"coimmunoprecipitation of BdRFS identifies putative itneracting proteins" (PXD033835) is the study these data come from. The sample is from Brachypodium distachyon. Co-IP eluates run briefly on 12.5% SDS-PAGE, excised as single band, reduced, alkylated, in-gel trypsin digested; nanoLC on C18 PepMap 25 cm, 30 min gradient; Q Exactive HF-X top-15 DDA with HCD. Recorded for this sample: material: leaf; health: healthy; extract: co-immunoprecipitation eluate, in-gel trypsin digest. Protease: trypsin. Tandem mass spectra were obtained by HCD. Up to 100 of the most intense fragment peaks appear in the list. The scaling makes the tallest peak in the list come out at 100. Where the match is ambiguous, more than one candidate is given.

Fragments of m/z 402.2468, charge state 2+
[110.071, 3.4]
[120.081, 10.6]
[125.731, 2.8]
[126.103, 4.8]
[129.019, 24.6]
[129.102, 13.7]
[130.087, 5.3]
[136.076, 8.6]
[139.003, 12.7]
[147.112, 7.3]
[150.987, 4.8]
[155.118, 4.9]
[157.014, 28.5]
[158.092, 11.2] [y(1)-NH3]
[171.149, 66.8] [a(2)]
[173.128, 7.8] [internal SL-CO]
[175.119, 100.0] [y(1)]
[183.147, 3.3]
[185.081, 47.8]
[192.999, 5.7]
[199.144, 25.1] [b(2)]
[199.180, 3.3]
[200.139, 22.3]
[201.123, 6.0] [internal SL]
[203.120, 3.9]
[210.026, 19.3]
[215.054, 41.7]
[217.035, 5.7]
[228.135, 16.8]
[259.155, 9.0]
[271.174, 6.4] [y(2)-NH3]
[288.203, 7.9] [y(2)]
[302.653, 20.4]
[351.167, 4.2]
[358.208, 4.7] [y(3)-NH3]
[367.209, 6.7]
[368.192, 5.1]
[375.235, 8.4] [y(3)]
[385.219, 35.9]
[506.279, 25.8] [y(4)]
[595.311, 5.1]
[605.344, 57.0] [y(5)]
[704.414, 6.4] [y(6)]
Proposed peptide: VVVMSLR, almost certain, 99%
Modifications: none
Calculated monoisotopic mass: 802.4735 Da
Share of listed intensity explained: 46%
Backbone bonds with an ion: 6 of 6
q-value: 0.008
Species: Brachypodium distachyon
Stretches of unproven order: none